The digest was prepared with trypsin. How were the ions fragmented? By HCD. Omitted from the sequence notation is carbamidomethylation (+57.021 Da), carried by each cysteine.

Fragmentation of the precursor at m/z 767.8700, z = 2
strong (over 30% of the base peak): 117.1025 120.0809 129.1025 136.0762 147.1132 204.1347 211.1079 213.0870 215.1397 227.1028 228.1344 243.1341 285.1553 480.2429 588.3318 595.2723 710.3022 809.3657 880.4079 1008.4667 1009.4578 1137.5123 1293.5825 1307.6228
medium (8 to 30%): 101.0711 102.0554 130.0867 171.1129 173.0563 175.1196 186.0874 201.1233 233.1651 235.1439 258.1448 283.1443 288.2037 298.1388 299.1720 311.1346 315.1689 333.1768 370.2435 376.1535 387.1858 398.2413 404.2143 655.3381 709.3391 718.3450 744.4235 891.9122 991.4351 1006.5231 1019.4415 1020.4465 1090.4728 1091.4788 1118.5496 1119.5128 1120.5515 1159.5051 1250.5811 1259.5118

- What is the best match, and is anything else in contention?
  VQGLEQAVDN(+0.98)FEGK
P(correct): 99%

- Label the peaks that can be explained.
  {"101.0711": "imm. Q", "102.0554": "imm. E", "120.0809": "imm. F", "129.1025": "y1-H2O", "130.0867": "y1-NH3", "147.1132": "y1", "171.1129": "int GL", "186.0874": "int QG", "204.1347": "y2", "211.1079": "b2-NH3", "215.1397": "int LE-CO", "228.1344": "b2", "243.1341": "int LE", "285.1553": "b3", "299.1720": "int QGL", "315.1689": "y3-H2O", "333.1768": "y3", "370.2435": "a4", "398.2413": "b4", "480.2429": "y4", "595.2723": "y5", "655.3381": "b6", "710.3022": "y6", "718.3450": "y13^2", "809.3657": "y7", "880.4079": "y8", "991.4351": "y9-NH3", "1008.4667": "y9", "1119.5128": "y10-H2O", "1137.5123": "y10", "1250.5811": "y11", "1307.6228": "y12"}

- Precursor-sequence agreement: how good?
  theoretical_mz=767.8728; error=-3.7 ppm.

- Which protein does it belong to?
  BAG family molecular chaperone regulator 3 (BAG3, O95817), residues 432 to 445.